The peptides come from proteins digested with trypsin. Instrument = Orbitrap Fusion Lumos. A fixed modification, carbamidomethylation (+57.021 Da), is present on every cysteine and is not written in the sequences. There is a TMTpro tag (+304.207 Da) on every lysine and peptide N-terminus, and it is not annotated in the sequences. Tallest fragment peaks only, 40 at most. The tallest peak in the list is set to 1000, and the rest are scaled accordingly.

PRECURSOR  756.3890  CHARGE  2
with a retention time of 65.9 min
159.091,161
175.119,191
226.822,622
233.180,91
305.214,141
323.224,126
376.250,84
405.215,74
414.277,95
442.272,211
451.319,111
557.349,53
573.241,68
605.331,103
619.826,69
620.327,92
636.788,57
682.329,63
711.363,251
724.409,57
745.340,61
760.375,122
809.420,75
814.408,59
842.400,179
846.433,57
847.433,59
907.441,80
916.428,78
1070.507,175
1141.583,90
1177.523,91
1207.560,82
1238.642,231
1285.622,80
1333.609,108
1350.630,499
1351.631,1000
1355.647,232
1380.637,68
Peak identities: 175.119 -> y1 +R, 760.375 -> y6, 907.441 -> y7 +F, 1070.507 -> y8 +Y, 442.272 -> b1 +H, 605.331 -> b2 +Y, 809.420 -> b4 +FG, 405.215 -> b4²⁺, 573.241 -> y4-NH3, 414.277 -> a1, 724.409 -> a3, 159.091 -> imm(W), 305.214 -> intact tag
Plausible peptides:
  HYFGINWDR [0.99]
Mods: only the fixed ones; Calculated monoisotopic mass: 1510.7642 Da; Mass error: -0.5 ppm; Share of listed intensity explained: 25%; Backbone bonds with an ion: 5 of 8; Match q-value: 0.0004